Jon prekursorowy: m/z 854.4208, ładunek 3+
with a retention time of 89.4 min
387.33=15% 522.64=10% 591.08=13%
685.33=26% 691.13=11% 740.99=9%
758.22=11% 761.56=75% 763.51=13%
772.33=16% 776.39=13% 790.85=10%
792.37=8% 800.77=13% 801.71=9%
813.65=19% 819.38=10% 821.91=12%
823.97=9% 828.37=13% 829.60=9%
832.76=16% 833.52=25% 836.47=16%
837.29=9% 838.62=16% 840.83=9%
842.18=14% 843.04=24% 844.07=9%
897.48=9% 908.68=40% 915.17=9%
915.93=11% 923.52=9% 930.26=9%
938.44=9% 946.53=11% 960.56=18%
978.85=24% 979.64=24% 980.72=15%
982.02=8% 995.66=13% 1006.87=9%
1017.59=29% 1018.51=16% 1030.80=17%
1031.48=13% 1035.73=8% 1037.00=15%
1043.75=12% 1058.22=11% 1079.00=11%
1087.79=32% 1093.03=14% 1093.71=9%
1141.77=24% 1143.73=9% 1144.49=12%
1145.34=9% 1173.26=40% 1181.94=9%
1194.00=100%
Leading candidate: TNC[+57.0215]DLYEK[+58.0055]LGEYGFQNAILVR
Confidence in the match: 0.70
Close rivals: something else (0.30)
Precursor neutral mass: 2560.241 Da
Explained peaks:
387.33=15%[y3] 522.64=10%[unknown] 591.08=13%[y10++]
685.33=26%[unknown] 691.13=11%[unknown] 740.99=9%[unknown]
758.22=11%[unknown] 761.56=75%[unknown] 763.51=13%[unknown]
772.33=16%[unknown] 776.39=13%[unknown] 790.85=10%[unknown]
792.37=8%[unknown] 800.77=13%[unknown] 801.71=9%[unknown]
813.65=19%[y7] 819.38=10%[unknown] 821.91=12%[unknown]
823.97=9%[unknown] 828.37=13%[unknown] 829.60=9%[unknown]
832.76=16%[unknown] 833.52=25%[y14++] 836.47=16%[unknown]
837.29=9%[unknown] 838.62=16%[unknown] 840.83=9%[unknown]
842.18=14%[unknown] 843.04=24%[unknown] 844.07=9%[unknown]
897.48=9%[unknown] 908.68=40%[unknown] 915.17=9%[unknown]
915.93=11%[unknown] 923.52=9%[unknown] 930.26=9%[unknown]
938.44=9%[unknown] 946.53=11%[unknown] 960.56=18%[y8]
978.85=24%[unknown] 979.64=24%[unknown] 980.72=15%[unknown]
982.02=8%[unknown] 995.66=13%[unknown] 1006.87=9%[unknown]
1017.59=29%[y9] 1018.51=16%[y9 iso1] 1030.80=17%[unknown]
1031.48=13%[b17++] 1035.73=8%[unknown] 1037.00=15%[unknown]
1043.75=12%[unknown] 1058.22=11%[unknown] 1079.00=11%[unknown]
1087.79=32%[b18++] 1093.03=14%[unknown] 1093.71=9%[y18++]
1141.77=24%[unknown] 1143.73=9%[unknown] 1144.49=12%[b19++]
1145.34=9%[unknown] 1173.26=40%[y19++] 1181.94=9%[unknown]
1194.00=100%[b20++]

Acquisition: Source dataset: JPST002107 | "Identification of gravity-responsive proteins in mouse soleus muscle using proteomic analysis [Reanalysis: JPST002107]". Sample source (organism): Mus musculus. enzyme=trypsin. Mass spectrometer: LTQ Orbitrap Elite. Fragmentation method: CID. Fragment m/z values are accurate only to about 0.5.